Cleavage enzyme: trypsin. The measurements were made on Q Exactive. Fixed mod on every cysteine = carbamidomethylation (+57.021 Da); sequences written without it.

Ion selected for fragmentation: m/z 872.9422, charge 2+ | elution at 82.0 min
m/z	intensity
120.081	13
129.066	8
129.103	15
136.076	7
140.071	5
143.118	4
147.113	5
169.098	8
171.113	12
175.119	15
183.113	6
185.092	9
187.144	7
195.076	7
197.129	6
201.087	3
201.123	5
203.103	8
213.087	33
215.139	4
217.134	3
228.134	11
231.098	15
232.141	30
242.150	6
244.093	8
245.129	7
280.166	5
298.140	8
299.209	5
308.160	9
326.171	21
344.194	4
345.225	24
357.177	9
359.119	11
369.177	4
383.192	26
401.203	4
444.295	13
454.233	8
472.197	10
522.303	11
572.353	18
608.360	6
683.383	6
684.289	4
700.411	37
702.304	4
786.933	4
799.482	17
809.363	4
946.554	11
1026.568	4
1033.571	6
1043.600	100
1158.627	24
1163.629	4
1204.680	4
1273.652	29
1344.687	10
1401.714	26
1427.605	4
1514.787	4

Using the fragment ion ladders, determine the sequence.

Precursor neutral mass is 1743.870 Da (m/z 872.9422, charge state 2+).

The y series is read from the C-terminus and starts from water plus a proton (19.018):
y1 175.119: +156.101 = R
y2 232.141: +57.022 = G
y3 345.225: +113.084 = L/I
y4 444.295: +99.070 = V
y5 572.353: +128.058 = Q
y6 700.411: +128.058 = Q
y7 799.482: +99.071 = V
y8 946.554: +147.072 = F
y9 1043.600: +97.046 = P
y10 1158.627: +115.027 = D
y11 1273.652: +115.025 = D
y12 1344.687: +71.035 = A
y13 1401.714: +57.027 = G
y14 1514.787: +113.073 = L/I
Step from the final y ion to the whole peptide (MH+): 230.09 = a gap, perhaps E + T, or M + V

The b ladder begins at 1.007 (a proton) and is read from the N-terminus:
b2 231.098: +230.091 = a gap, perhaps E + T, or M + V
b4 401.203: +170.105 = a gap, perhaps A + V, or G + L/I

Sequence with mass gaps: <gap 230.091>LGADDPFVQQVLGR. L is written for L/I.

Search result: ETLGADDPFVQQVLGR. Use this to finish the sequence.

230.091: ET, 230.090 by calculation
Peptide mass: 1743.879 Da (calculated).

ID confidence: high, 90%
Fragment annotation: F immonium (120.081), internal GA (129.066), internal LG-CO (143.118), internal LG (171.113), y1 (175.119), internal TL-CO (187.144), internal TL-H2O (197.129), a2 (203.103), b2-H2O (213.087), internal TL (215.139), internal PF-CO (217.134), internal VQ (228.134), b2 (231.098), y2 (232.141), internal LGA (242.150), internal GAD (244.093), internal PF (245.129), b3-H2O (326.171), internal PFV (344.194), y3 (345.225), internal LGAD (357.177), internal GADD (359.119), b4-H2O (383.192), b4 (401.203), y4 (444.295), b5-H2O (454.233), y9 2+ (522.303), y5 (572.353), y6-NH3 (683.383), b7-H2O (684.289), y6 (700.411), y7 (799.482), y8 (946.554), y9-NH3 (1026.568), y9 (1043.600), y10 (1158.627), y11 (1273.652), y12 (1344.687), y13 (1401.714), y14 (1514.787)